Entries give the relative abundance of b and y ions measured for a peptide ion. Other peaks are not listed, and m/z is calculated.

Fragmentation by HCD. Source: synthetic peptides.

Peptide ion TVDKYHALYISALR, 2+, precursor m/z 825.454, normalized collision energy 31
1043.600: 100 <y9>
906.541: 72 <y8>
1206.663: 51 <y10>
835.504: 39 <y7>
607.309: 37 <b5>
667.883: 34 <y11++>
725.396: 32 <y12++>
722.420: 30 <y6>
175.119: 18 <y1>
744.367: 16 <b6>
446.272: 13 <y4>
522.303: 12 <y9++>
201.123: 11 <b2>
559.356: 11 <y5>
316.150: 10 <b3>
928.489: 10 <b8>
815.405: 9 <b7>
1091.552: 7 <b9>
1204.636: 7 <b10>
1449.785: 7 <y12>
444.245: 6 <b4>
603.835: 6 <y10++>
774.930: 5 <y13++>

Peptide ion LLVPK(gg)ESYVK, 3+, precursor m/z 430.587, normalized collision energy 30
482.759: 100 <y7++>
227.175: 43 <b2>
147.113: 19 <y1>
964.510: 18 <y7>
532.293: 15 <y8++>
625.319: 9 <y5>
496.277: 8 <y4>
246.181: 6 <y2>
867.457: 6 <y6>
326.244: 2 <b3>
409.245: 2 <y3>
434.232: 1 <y6++>

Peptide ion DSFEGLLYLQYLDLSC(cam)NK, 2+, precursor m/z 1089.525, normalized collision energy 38
508.218: 100 <y4>
621.302: 88 <y5>
421.186: 64 <y3>
736.329: 63 <y6>
849.413: 40 <y7>
1012.477: 35 <y8>
261.156: 34 <y2>
536.199: 21 <b5>
649.283: 21 <b6>
1253.620: 20 <y10>
1416.683: 19 <y11>
762.367: 10 <b7>
350.135: 9 <b3>
1140.535: 7 <y9>
147.113: 6 <y1>
203.066: 5 <b2>

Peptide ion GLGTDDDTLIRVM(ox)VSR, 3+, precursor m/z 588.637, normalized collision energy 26
797.399: 100 <y14++>
718.364: 28 <y12++>
171.113: 17 <b2>
768.888: 12 <y13++>
660.851: 11 <y11++>
545.824: 6 <y9++>
603.337: 6 <y10++>
228.134: 4 <b3>
329.182: 2 <b4>
382.216: 2 <y6++>
438.758: 2 <y7++>
495.300: 2 <y8++>

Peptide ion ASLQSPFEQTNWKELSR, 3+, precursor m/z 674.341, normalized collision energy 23
811.402: 100 <y13++>
767.886: 79 <y12++>
875.431: 37 <y14++>
400.219: 10 <b4>
931.973: 10 <y15++>
487.251: 8 <b5>
159.076: 5 <b2>
719.360: 4 <y11++>
272.160: 3 <b3>
645.826: 3 <y10++>
581.304: 2 <y9++>
975.489: 2 <y16++>
504.278: 1 <y4>
517.275: 1 <y8++>
759.373: 1 <b13++>

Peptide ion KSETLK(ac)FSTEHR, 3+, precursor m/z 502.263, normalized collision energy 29
629.300: 100 <y5>
776.369: 96 <y6>
542.268: 51 <y4>
729.414: 40 <b6>
559.309: 36 <b5>
688.844: 30 <y11++>
312.178: 27 <y2>
441.220: 23 <y3>
365.211: 22 <b6++>
473.741: 19 <y7++>
315.154: 17 <y5++>
175.119: 16 <y1>
388.688: 16 <y6++>
946.474: 16 <y7>
271.638: 9 <y4++>
876.483: 9 <b7>
580.807: 8 <y9++>
530.283: 7 <y8++>
156.593: 5 <y2++>
446.225: 5 <b4>
645.328: 5 <y10++>
345.177: 4 <b3>
482.261: 4 <b8++>
216.134: 2 <b2>
1160.606: 1 <y9>
1193.605: 1 <b10>

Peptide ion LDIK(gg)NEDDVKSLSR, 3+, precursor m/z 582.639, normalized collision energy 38
462.267: 100 <y4>
590.362: 53 <y5>
1162.570: 33 <y10>
689.430: 27 <y6>
581.789: 25 <y10++>
702.857: 25 <y11++>
919.484: 24 <y8>
229.118: 21 <b2>
804.457: 20 <y7>
1048.527: 17 <y9>
375.235: 14 <y3>
175.119: 13 <y1>
295.685: 13 <y5++>
262.151: 12 <y2>
345.219: 12 <y6++>
460.246: 7 <y8++>
524.767: 6 <y9++>
402.732: 5 <y7++>
584.340: 3 <b4>
759.400: 3 <y12++>
816.913: 3 <y13++>
1404.708: 2 <y11>
342.202: 1 <b3>

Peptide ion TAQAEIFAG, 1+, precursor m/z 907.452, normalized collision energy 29
501.230: 100 <b5>
372.188: 64 <b4>
301.151: 60 <b3>
614.314: 32 <b6>
173.092: 17 <b2>
294.145: 17 <y3>
761.383: 6 <b7>

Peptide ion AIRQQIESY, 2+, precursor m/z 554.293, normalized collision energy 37
182.081: 100 <y1>
597.347: 95 <b5>
839.473: 64 <b7>
269.113: 62 <y2>
710.431: 33 <b6>
341.230: 18 <b3>
469.288: 17 <b4>
926.505: 11 <b8>
299.177: 9 <b5++>
923.458: 9 <y7>
185.128: 7 <b2>
235.148: 1 <b4++>

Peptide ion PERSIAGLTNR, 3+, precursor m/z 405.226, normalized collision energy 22
390.210: 100 <y3>
560.315: 92 <y5>
558.810: 53 <y10++>
327.682: 52 <b6++>
711.378: 40 <b7>
631.352: 37 <y6>
292.164: 33 <b5++>
583.320: 29 <b5>
503.294: 20 <y4>
654.357: 19 <b6>
494.288: 13 <y9++>
252.150: 12 <y4++>
289.162: 11 <y2>
412.735: 11 <b8++>
235.622: 9 <b4++>
316.180: 9 <y6++>
356.193: 9 <b7++>
470.236: 7 <b4>
824.462: 6 <b8>
175.119: 5 <y1>
195.608: 5 <y3++>
280.661: 4 <y5++>
463.259: 3 <b9++>
227.103: 2 <b2>

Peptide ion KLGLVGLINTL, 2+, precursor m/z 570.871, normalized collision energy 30
794.550: 100 <b8>
681.466: 95 <b7>
233.150: 84 <y2>
908.593: 72 <b9>
511.360: 42 <b5>
505.324: 36 <b10++>
132.102: 27 <y1>
412.292: 23 <b4>
347.193: 17 <y3>
1009.640: 17 <b10>
568.382: 15 <b6>
242.186: 6 <b2>
454.800: 5 <b9++>
460.277: 5 <y4>
299.208: 4 <b3>
630.382: 3 <y6>
397.779: 2 <b8++>
729.451: 2 <y7>

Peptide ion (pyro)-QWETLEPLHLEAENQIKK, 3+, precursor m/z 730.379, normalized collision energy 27
710.401: 100 <y12++>
774.923: 56 <y13++>
298.119: 46 <b2>
831.465: 43 <y14++>
881.989: 43 <y15++>
528.209: 31 <b4>
427.161: 23 <b3>
605.333: 13 <y10++>
946.510: 8 <y16++>
275.208: 6 <y2>
641.293: 4 <b5>
830.473: 4 <y7>
959.516: 4 <y8>
1072.600: 4 <y9>
147.113: 3 <y1>
661.875: 3 <y11++>
388.292: 2 <y3>
415.740: 2 <y7++>
630.393: 2 <y5>
759.436: 2 <y6>
1209.659: 2 <y10>
536.803: 1 <y9++>
770.336: 1 <b6>